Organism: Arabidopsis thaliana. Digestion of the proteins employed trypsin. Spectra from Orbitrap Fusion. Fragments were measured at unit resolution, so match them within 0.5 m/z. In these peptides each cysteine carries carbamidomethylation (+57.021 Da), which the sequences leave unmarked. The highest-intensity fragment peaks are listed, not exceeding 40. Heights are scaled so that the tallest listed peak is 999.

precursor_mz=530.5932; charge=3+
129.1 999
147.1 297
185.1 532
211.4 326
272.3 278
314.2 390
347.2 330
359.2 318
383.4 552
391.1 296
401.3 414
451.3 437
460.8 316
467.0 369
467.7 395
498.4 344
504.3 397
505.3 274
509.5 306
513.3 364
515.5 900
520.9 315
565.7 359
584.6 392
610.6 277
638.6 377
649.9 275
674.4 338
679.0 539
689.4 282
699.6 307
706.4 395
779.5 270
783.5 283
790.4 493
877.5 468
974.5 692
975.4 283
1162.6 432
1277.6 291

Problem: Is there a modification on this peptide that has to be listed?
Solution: No, there is none to report.

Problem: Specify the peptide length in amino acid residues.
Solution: Length: 15 residues.

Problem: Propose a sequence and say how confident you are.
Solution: KSPDTSPSAEAKDEK
Posterior probability: 99%
Next best: none

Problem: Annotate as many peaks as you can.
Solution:
y1-H2O 129.1
y1 147.1
y3 391.1
b8-NH3 783.5
y7 790.4
y8 877.5
y9 974.5
y9 13C 975.4
y11 1162.6
y12 1277.6

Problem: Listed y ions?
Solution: y1, y3, y7, y8, y9, y11 and y12.

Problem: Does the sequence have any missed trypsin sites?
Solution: Total missed: 2 (after K1 and K12).

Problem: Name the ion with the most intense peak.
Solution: m/z 129.1 is y1-H2O: the last residue (K), charge 1+ after loss of water.